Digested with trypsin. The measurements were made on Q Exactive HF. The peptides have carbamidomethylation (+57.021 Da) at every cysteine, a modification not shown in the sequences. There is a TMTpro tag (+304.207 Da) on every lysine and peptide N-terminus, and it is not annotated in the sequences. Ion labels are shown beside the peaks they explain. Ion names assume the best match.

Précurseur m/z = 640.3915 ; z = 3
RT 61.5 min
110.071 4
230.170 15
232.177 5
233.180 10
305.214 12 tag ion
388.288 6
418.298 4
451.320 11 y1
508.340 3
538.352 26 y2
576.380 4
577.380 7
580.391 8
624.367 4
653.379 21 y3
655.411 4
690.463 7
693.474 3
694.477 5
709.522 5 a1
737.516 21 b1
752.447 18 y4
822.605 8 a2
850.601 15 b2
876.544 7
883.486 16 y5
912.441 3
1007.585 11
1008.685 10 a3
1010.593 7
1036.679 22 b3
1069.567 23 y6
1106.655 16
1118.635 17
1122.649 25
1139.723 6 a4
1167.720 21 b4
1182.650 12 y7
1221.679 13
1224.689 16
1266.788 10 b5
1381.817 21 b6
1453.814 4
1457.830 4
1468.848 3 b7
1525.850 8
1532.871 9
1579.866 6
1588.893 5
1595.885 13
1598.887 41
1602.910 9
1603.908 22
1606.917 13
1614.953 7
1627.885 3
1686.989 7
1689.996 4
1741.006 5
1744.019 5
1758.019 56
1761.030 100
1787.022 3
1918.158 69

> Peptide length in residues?
The peptide is 8 residues long.

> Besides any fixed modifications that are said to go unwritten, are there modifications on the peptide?
The answer is no.

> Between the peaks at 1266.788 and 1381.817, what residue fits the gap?
The difference is 115.029, which corresponds to aspartate (D), residue mass 115.027.

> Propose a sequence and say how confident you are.
KIWMVDSK - very high

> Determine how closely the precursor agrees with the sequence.
The mass error is -0.3 ppm, as the calculated m/z is 640.3917.

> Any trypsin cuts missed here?
Missed sites: 1, after K1.